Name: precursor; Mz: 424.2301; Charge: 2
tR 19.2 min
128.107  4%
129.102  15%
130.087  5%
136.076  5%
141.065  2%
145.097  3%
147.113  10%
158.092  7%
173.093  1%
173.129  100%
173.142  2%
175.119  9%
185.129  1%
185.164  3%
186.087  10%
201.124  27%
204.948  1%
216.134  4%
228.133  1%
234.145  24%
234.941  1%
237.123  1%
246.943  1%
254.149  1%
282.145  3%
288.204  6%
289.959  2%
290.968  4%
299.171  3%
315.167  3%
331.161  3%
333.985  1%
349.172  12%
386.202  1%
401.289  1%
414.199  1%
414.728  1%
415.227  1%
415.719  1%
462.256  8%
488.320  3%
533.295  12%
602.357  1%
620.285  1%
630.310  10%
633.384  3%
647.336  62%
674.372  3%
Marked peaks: a_2 = 173.129; y_6 = 647.336; b_2 = 201.124; y_2 = 234.145; y_1-18 = 129.102; y_3 = 349.172; y_5 = 533.295; y_1 = 147.113; y_6-17 = 630.310; internal-NA = 186.087; y_4 = 462.256; internal-NA-28 = 158.092; y_1-17 = 130.087; y_2-18 = 216.134; b_3 = 315.167; internal-LNA = 299.171; y_3-18 = 331.161; parent-18^2 = 415.227; parent-17^2 = 415.719; internal-NALD = 414.199; internal-LN = 228.133; internal-AL = 185.129; b_4 = 386.202
Best candidate: SLNALDSK (very high)
Modifications: none
Elemental formula: C35H62N10O14
Mass error: +1.1 ppm
Matched intensity: 83%
Species: Dictyostelium discoideum
Neutral mass: 846.446 Da
Stretches of unproven order: S1-L2

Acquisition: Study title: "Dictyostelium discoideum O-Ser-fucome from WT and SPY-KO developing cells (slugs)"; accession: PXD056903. The biological material was derived from Dictyostelium discoideum. Recorded for this sample: strain: AX3; genotype: wild type; treatment: immunoprecipitation with anti-O-Ser-fucose antibody; extract: anti-FOS immunoprecipitate. The proteins were cleaved with trypsin. Mass spectrometer Q Exactive Plus, fragmentation HCD.